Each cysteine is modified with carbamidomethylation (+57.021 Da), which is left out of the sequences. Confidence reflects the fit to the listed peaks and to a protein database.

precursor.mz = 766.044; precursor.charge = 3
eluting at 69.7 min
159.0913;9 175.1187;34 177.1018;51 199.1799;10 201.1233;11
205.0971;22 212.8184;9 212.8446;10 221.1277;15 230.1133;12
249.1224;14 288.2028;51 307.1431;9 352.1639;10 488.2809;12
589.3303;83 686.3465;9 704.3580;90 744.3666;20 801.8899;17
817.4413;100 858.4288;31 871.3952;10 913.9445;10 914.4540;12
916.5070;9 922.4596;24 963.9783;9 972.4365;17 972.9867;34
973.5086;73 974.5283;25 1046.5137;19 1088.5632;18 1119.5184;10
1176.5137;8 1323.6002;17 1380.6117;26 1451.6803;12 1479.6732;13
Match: GFFTQIDRNEDGVIDTAEIR, almost certain
PTMs: none
Intensity explained: 79%
Bonds covered: 15 of 19
Source protein: EF-hand domain-containing protein (DPMN_154552, A0A9D4FNP6)
Observed mass: 2295.110 Da
Order not shown by the fragments: G1-F2, R8-E10, A17-E18
Marked peaks:
y1 175.1187
a2 177.1018
b2 205.0971
int FT-CO 221.1277
int TQ 230.1133
int FT 249.1224
y2 288.2028
b3 352.1639
y4 488.2809
y5 589.3303
y6-H2O 686.3465
y6 704.3580
y13^2 744.3666
y14^2 801.8899
y7 817.4413
y15^2 858.4288
y16-NH3^2 913.9445
y16-NH3^2 13C 914.4540
y8 916.5070
y16^2 922.4596
y17-H2O^2 963.9783
y17^2 972.9867
y18^2 1046.5137
y10 1088.5632
b11 1323.6002
b12 1380.6117
a13 1451.6803
b13 1479.6732

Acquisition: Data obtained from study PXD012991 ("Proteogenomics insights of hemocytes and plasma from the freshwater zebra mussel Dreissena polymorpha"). Sample origin: Dreissena polymorpha. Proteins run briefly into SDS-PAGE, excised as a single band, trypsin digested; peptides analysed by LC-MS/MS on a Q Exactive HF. The digesting enzyme was trypsin.